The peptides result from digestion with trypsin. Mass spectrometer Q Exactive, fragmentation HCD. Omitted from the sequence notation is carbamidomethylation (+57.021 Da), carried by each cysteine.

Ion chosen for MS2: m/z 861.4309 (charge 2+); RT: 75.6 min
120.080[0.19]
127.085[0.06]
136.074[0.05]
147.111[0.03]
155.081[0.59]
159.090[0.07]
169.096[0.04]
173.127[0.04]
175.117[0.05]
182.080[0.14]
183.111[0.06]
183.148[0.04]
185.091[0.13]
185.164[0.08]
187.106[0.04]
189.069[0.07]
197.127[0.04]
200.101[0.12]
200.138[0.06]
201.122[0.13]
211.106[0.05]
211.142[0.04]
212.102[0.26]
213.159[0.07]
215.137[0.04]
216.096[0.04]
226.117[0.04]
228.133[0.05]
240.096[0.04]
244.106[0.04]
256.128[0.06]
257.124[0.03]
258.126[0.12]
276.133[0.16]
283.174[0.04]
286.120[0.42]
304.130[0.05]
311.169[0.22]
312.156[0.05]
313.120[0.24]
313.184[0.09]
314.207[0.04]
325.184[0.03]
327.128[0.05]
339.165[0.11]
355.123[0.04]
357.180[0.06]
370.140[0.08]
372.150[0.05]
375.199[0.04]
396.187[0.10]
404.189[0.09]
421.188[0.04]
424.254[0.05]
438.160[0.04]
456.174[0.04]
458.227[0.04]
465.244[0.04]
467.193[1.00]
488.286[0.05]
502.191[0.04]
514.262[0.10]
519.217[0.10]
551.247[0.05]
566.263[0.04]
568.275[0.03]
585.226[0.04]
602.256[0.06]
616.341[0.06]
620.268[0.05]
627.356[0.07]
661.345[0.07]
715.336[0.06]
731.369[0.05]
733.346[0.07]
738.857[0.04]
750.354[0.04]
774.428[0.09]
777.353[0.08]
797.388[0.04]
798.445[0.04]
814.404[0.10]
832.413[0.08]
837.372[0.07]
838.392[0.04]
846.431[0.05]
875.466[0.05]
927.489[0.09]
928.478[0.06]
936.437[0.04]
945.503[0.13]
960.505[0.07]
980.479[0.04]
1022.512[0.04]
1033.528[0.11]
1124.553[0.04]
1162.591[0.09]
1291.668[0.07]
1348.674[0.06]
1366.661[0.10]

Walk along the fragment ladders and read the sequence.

In neutral form, the 2+ precursor at m/z 861.4309 has a mass of 1720.847 Da.

From the C-terminus, the y series, with water plus one proton (19.018) as its origin:
y1 182.080: +163.062 = Y
y2 313.120: +131.040 = M
y3 370.140: +57.020 = G
y4 467.193: +97.053 = P
y5 566.263: +99.070 = V
y7 777.353: +211.090 = a gap that fits N + P (order open)
MH+ exceeds the last y ion by 944.50, corresponding to a stretch that the mass alone does not identify

b series, N-terminal residue first, counted from a proton (1.007):
b2 213.159: +212.152 = a gap that fits L/I + V (order open)
b4 488.286: +275.127 = a gap that fits F + Q, or K + M(+15.99) (order open)
b5 616.341: +128.055 = Q
b6 731.369: +115.028 = D
b7 832.413: +101.044 = T
b8 945.503: +113.090 = L/I

These singly charged ions give only part of the sequence: <212.152><275.127>QDTL<211.090>VPGMY. Read L as L or I.

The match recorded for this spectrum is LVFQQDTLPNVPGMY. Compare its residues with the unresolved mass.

212.152 Da is LV, whose residues add up to 212.152.
275.127 Da is FQ, whose residues add up to 275.127.
211.090 Da is PN, whose residues add up to 211.096.
Its calculated mass is 1720.849 Da, and the precursor gives 1720.847.

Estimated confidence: confident
Marked peaks: imm(F) = 120.080, imm(Y) = 136.074, y1 = 182.080, a2 = 185.164, b2 = 213.159, internal PGM = 286.120, internal PNV = 311.169, y2 = 313.120, internal LPN = 325.184, y3 = 370.140, internal QQD = 372.150, internal VFQ = 375.199, internal FQQ = 404.189, internal LPNV = 424.254, internal PNVPG = 465.244, y4 = 467.193, b4 = 488.286, internal FQQD = 519.217, y5 = 566.263, b5 = 616.341, b6 = 731.369, y7 = 777.353, b7-18 = 814.404, b7 = 832.413, b8-18 = 927.489, b8-17 = 928.478, b8 = 945.503